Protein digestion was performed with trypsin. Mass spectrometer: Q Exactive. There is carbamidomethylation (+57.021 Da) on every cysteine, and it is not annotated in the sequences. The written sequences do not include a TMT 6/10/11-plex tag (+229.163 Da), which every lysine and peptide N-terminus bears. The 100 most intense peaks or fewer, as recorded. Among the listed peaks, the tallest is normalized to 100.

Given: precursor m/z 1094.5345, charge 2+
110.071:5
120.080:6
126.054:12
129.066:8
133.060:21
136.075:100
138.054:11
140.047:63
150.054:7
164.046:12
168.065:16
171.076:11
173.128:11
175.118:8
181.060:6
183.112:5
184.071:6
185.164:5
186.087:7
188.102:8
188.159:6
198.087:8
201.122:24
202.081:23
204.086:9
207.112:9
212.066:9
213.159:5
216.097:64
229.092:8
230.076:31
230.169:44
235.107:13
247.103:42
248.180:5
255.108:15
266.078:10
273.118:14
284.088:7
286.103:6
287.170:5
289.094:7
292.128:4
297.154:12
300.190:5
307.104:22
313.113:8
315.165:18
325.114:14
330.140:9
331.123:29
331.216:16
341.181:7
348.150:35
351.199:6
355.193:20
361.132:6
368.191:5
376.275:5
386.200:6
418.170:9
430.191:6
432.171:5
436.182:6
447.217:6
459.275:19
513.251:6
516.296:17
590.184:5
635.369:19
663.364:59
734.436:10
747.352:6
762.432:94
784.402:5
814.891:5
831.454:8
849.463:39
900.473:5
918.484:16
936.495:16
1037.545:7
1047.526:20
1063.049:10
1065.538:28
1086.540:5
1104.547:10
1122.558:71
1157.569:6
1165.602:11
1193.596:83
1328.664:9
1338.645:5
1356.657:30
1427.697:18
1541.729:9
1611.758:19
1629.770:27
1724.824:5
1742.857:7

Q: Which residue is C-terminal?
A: Asparagine, symbol N.

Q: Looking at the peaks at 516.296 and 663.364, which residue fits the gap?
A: The difference is 147.068, which corresponds to phenylalanine (F), residue mass 147.068.

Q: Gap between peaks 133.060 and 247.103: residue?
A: It works out to 114.043, which fits asparagine (N) (residue mass 114.043).

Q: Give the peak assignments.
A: imm. F = 120.080, int(GA) = 129.066, y1 = 133.060, imm. Y = 136.075, int(SL-CO) = 173.128, int(SL-H2O) = 183.112, int(NS-H2O) = 184.071, int(LV-CO) = 185.164, int(QG) = 186.087, int(TN-CO) = 188.102, int(TN-H2O) = 198.087, int(SL) = 201.122, int(NS) = 202.081, int(AY-CO) = 207.112, int(LV) = 213.159, int(TN) = 216.097, y2-H2O = 229.092, y2-NH3 = 230.076, cleaved tag = 230.169, int(AY) = 235.107, y2 = 247.103, int(ANS-H2O) = 255.108, int(ANS) = 273.118, int(GAY) = 292.128, int(NSL-H2O) = 297.154, int(SLV) = 300.190, int(NSL) = 315.165, y3-H2O = 330.140, y3-NH3 = 331.123, b1 = 331.216, y3 = 348.150, int(SSEG) = 361.132, int(ANSL) = 386.200, y4-NH3 = 430.191, int(YANS) = 436.182, y4 = 447.217, b2 = 459.275, b3 = 516.296, a4 = 635.369, b4 = 663.364, a5 = 734.436, b5 = 762.432, b6-H2O = 831.454, b6 = 849.463, b7-H2O = 918.484, b7 = 936.495, a8 = 1037.545, b8-H2O = 1047.526, b8 = 1065.538, b9-H2O = 1104.547, b9 = 1122.558, a10 = 1165.602, b10 = 1193.596, a11 = 1328.664, b11-H2O = 1338.645, b11 = 1356.657, b12 = 1427.697, b13 = 1541.729, b15-NH3 = 1724.824

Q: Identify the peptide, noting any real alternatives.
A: TQGFVSSEGAYANSLVTNN (0.99)